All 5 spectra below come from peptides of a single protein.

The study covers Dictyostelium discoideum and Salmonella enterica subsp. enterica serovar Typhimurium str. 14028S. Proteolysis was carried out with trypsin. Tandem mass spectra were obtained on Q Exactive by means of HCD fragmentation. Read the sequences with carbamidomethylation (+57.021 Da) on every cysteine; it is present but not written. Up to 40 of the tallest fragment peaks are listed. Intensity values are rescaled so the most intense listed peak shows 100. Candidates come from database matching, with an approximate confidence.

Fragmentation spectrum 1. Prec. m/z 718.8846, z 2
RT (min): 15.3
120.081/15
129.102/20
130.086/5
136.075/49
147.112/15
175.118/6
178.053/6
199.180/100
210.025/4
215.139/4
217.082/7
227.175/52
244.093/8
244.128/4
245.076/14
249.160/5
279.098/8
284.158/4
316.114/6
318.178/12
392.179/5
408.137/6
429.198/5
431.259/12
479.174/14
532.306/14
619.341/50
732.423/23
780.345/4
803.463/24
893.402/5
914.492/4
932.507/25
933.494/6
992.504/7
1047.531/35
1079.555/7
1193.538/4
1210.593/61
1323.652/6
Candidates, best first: {"ILYDEAISTLGNK": "very high"}
Peaks accounted for: 129.102 = y1-H2O; 130.086 = y1-NH3; 136.075 = Imm-Y; 147.112 = y1; 199.180 = a2; 215.139 = internal TL; 217.082 = internal DE-CO; 227.175 = b2; 244.128 = y2-NH3; 245.076 = internal DE; 279.098 = internal YD; 316.114 = internal DEA; 318.178 = y3; 392.179 = internal LYD; 408.137 = internal YDE; 429.198 = internal DEAI; 431.259 = y4; 479.174 = internal YDEA; 532.306 = y5; 619.341 = y6; 732.423 = y7; 803.463 = y8; 914.492 = y9-H2O; 932.507 = y9; 1047.531 = y10; 1210.593 = y11

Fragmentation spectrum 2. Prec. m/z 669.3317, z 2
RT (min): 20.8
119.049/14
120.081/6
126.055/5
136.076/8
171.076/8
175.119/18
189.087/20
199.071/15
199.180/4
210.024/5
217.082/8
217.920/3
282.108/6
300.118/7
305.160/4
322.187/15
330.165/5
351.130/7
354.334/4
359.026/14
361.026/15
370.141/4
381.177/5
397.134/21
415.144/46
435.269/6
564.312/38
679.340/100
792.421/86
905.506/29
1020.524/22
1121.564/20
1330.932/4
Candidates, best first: {"ESTDLIDEIFR": "very high"}
Peaks accounted for: 120.081 = Imm-F; 175.119 = y1; 189.087 = a2; 199.071 = b2-H2O; 217.082 = b2; 300.118 = b3-H2O; 305.160 = y2-NH3; 322.187 = y2; 330.165 = internal TDL; 415.144 = b4-H2O; 435.269 = y3; 564.312 = y4; 679.340 = y5; 792.421 = y6; 905.506 = y7; 1020.524 = y8

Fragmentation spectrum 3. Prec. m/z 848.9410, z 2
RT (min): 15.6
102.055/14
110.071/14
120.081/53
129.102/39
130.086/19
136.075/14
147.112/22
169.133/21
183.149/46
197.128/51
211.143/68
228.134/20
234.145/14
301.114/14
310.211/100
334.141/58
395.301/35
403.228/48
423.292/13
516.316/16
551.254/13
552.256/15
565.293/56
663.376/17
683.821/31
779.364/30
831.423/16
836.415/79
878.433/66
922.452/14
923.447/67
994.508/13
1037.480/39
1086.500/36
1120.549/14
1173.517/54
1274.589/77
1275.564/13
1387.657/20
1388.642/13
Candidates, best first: {"LPVLTSYSPSSPSFSK": "very high"}
Peaks accounted for: 120.081 = Imm-F; 129.102 = y1-H2O; 130.086 = y1-NH3; 136.075 = Imm-Y; 147.112 = y1; 169.133 = internal PV-CO; 183.149 = a2; 197.128 = internal PV; 211.143 = b2; 234.145 = y2; 310.211 = b3; 395.301 = a4; 423.292 = b4; 565.293 = y5; 836.415 = y8; 923.447 = y9; 1086.500 = y10; 1274.589 = y12; 1387.657 = y13

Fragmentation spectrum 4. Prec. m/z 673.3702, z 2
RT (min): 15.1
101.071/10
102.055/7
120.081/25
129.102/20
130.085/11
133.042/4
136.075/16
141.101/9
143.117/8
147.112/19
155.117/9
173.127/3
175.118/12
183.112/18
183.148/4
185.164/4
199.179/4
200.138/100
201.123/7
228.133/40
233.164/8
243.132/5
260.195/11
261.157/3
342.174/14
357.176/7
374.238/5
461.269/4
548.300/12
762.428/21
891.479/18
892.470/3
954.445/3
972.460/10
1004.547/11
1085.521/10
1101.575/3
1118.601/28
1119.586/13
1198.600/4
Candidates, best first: {"NINLETLSSNIK": "very high"}
Peaks accounted for: 102.055 = Imm-E; 129.102 = y1-H2O; 130.085 = y1-NH3; 147.112 = y1; 173.127 = internal LS-CO; 183.112 = internal LS-H2O; 200.138 = a2; 201.123 = internal LS; 228.133 = b2; 243.132 = internal LE; 260.195 = y2; 342.174 = b3; 357.176 = internal NLE; 374.238 = y3; 461.269 = y4; 548.300 = y5; 762.428 = y7; 891.479 = y8; 1004.547 = y9; 1101.575 = y10-NH3; 1118.601 = y10

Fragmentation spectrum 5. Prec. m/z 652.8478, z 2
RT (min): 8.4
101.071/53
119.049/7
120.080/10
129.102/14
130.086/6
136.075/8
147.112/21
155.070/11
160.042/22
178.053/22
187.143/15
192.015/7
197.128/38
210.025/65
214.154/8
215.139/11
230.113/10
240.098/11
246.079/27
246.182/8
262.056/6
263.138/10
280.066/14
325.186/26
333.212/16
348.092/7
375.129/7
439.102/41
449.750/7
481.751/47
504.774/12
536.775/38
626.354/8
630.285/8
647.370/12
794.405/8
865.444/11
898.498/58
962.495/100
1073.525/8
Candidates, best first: {"LTQPAM[Oxidation]SNISVK": "very high"}
Peaks accounted for: 101.071 = Imm-Q; 129.102 = y1-H2O; 130.086 = y1-NH3; 147.112 = y1; 187.143 = a2; 197.128 = b2-H2O; 215.139 = b2; 230.113 = internal TQ; 246.182 = y2; 325.186 = b3-H2O; 333.212 = y3; 449.750 = y9-CH4SO^2; 481.751 = y9^2; 536.775 = y10-H2O^2; 647.370 = y6; 794.405 = y7; 865.444 = y8; 898.498 = y9-CH4SO; 962.495 = y9; 1073.525 = y10-NH3

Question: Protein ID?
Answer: Poly [ADP-ribose] polymerase (DDB_G0286613, Q54LJ4, Dictyostelium discoideum).